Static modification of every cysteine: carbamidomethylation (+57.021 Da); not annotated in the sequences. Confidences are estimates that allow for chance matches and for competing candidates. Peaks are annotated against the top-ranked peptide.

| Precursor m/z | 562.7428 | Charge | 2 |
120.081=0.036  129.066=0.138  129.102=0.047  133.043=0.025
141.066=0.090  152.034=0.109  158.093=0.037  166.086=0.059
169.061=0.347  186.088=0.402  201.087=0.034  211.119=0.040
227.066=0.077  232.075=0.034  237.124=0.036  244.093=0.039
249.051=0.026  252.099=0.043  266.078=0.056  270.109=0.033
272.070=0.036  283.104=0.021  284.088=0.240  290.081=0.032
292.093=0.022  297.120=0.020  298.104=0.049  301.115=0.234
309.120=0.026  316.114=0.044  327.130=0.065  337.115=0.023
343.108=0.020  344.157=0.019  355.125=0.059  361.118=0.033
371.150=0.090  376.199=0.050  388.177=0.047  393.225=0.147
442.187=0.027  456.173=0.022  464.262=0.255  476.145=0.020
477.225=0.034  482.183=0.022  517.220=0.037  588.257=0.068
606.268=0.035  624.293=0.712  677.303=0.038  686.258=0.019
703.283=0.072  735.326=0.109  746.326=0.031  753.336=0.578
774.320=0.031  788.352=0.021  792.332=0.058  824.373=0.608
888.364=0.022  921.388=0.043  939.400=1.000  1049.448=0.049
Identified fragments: 166.086 -> y1 +F, 237.124 -> y2 +A, 393.225 -> y3 +R, 464.262 -> y4 +A, 624.293 -> y5 +C, 753.336 -> y6 +E, 824.373 -> y7 +A, 939.400 -> y8 +D, 186.088 -> b2 +GQ, 301.115 -> b3 +D, 888.364 -> b8, 376.199 -> y3-NH3, 735.326 -> y6-H2O, 921.388 -> y8-H2O, 1049.448 -> y9-H2O, 169.061 -> b2-NH3, 283.104 -> b3-H2O, 284.088 -> b3-NH3, 355.125 -> b4-NH3, 158.093 -> a2, 201.087 -> internal AE, 232.075 -> internal CA, 244.093 -> internal QD, 272.070 -> internal EC-H2O, 290.081 -> internal EC, 298.104 -> internal DAE-H2O, 316.114 -> internal DAE, 343.108 -> internal AEC-H2O, 361.118 -> internal AEC, 388.177 -> internal CAR, 476.145 -> internal DAEC, 517.220 -> internal ECAR, 120.081 -> immonium F, 133.043 -> immonium C(cam)
Proposed peptide: GQDAECARAF
Probability correct: 0.99
Other candidates: none found
Molecular formula: C45H69N15O17S | Monoisotopic mass: 1123.4717 Da | Mass error: -0.5 ppm | From protein: Large ribosomal subunit protein uL4 (rpl-4, O02056) | Neutral mass: 1123.471 Da | Order not fixed by the main ion series: G1-Q2

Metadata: This one is from Caenorhabditis elegans. Sample conditions: strain: syp-4::ha(ie29); gfp::cosa-1(meIs8); genotype: HA-tagged SYP-4, GFP-tagged COSA-1; material: meiotic nuclei from germline; time: young adult (48 hours after L1); medium: peptone-enriched nematode growth medium with E. coli OP50; treatment: bait: anti-HA antibody (SYP-4::HA); extract: anti-HA immunoprecipitation, in-gel digestion. The peptides come from proteins digested with chymotrypsin.